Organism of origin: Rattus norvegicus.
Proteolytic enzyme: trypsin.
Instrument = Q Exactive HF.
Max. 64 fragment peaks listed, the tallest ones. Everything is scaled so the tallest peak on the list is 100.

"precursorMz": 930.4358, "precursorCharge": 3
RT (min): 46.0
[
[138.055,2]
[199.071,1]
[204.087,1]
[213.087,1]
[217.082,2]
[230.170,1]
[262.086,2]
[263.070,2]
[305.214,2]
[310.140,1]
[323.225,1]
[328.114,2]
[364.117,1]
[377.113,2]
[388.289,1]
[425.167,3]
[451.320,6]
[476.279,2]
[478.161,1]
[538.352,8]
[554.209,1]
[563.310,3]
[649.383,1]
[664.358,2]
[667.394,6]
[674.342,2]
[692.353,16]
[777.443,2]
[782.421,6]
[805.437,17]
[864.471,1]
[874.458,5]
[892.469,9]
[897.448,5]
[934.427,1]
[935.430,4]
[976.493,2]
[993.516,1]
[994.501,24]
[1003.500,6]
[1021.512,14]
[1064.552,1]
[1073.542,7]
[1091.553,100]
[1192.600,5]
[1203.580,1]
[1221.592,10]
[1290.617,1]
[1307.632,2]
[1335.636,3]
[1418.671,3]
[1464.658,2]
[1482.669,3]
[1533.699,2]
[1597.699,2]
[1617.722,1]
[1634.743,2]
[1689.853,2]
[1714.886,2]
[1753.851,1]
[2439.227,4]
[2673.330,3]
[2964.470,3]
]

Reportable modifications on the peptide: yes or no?
Yes. Modification entry: a TMTpro tag on the N-terminus, oxidation on M11 and a TMTpro tag on K20.

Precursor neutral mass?
Mass (neutral) 2788.286 Da, computed as (m/z − 1.00728) × 3.

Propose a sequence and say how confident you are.
[+304.2071]-GNSELSEAENM[+15.9949]DTPPDDESK[+304.2071] [99%]

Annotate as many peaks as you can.
1091.553 = y7, 994.501 = y6, 805.437 = b5, 692.353 = b4, 1021.512 = b7, 1221.592 = b9, 892.469 = b6, 538.352 = y2, 1073.542 = y7-H2O, 667.394 = y3, 782.421 = y4, 451.320 = y1, 1003.500 = b7-H2O, 897.448 = y5, 874.458 = b6-H2O, 1192.600 = y8, 1335.636 = b10, 425.167 = internal PPDD, 563.310 = b3, 1418.671 = b11-CH4SO, 1482.669 = b11, 1597.699 = b12, 1307.632 = y9, 262.086 = internal NM[+15.9949], 976.493 = y6-H2O, 263.070 = internal M[+15.9949]D, 1533.699 = b12-CH4SO, 476.279 = b2, 1634.743 = b13-CH4SO, 305.214 = whole tag, 1464.658 = b11-H2O, 664.358 = a4, 377.113 = internal NM[+15.9949]D, 777.443 = a5, 328.114 = internal PDD, 217.082 = internal SE, 674.342 = b4-H2O, 310.140 = internal PPD, 993.516 = a7, 554.209 = internal PPDDE, 478.161 = internal NM[+15.9949]DT, 199.071 = internal SE-H2O, 649.383 = y3-H2O, 1203.580 = b9-H2O, 364.117 = internal M[+15.9949]DT, 213.087 = internal PD, 864.471 = a6

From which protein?
Interleukin enhancer-binding factor 3 (Ilf3, Q9JIL3), residues 55 to 74.

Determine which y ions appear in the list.
y1, y2, y3, y4, y5, y6, y7, y8 and y9.

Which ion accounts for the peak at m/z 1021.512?
Peak m/z 1021.512 -> b7: the first 7 residues (GNSELSE), charge 1+.